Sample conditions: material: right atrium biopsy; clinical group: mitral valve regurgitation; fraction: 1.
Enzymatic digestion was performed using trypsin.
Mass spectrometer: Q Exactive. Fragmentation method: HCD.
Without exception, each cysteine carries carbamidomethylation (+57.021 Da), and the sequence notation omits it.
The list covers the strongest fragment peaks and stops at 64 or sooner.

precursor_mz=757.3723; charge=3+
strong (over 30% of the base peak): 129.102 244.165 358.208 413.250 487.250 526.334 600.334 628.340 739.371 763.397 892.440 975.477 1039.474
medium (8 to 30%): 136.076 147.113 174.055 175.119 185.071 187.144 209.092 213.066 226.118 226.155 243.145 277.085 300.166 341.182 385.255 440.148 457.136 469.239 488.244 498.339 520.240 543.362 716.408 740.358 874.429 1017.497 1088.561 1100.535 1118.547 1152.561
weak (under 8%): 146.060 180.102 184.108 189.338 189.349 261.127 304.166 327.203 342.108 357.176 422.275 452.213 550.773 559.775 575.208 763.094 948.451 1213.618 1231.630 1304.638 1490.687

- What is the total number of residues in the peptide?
  19 residues long.

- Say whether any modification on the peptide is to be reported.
  Yes. Modification entry: oxidation to kynurenine on W6 and oxidation on M12.

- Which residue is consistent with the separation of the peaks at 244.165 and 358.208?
  Here the gap is 114.043, a match for asparagine (N) with its residue mass of 114.043.

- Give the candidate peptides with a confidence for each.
  NKGIIW[Trp->Kynurenin]GEDTLM[Oxidation]EYLENPK
Estimated confidence: 90%

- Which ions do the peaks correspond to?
  892.440 y7; 1039.474 y8; 244.165 y2; 763.397 y6; 975.477 y8-CH4SO; 600.334 y5; 413.250 b4; 526.334 b5; 358.208 y3; 129.102 y1-H2O; 487.250 y4; 243.145 b2; 1100.535 b10-H2O; 226.118 b2-NH3; 1118.547 b10; 300.166 b3; 341.182 y3-NH3; 488.244 y8-CH4SO++; 277.085 M[Oxidation]E internal; 1152.561 y9; 1088.561 y9-CH4SO; 136.076 imm(Y); 520.240 y8++; 147.113 y1; 440.148 M[Oxidation]EY internal; 469.239 y4-H2O; 874.429 y7-H2O; 498.339 a5; 716.408 b6; 226.155 y2-H2O; 385.255 a4; 1017.497 b9; 550.773 b10-H2O++; 304.166 IW[Trp->Kynurenin] internal; 1231.630 b11; 1304.638 y11-CH4SO; 261.127 LM[Oxidation] internal; 1213.618 b11-H2O; 357.176 LEN internal; 1490.687 b13-NH3; 559.775 b10++

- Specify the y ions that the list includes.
  y1, y2, y3, y4, y5, y6, y7, y8 and y9.

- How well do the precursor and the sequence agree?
  Calculated m/z 757.3718 implies an error of +0.6 ppm.

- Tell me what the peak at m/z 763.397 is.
  mz=763.397; ion=y6; description=the last 6 residues (YLENPK), charge 1+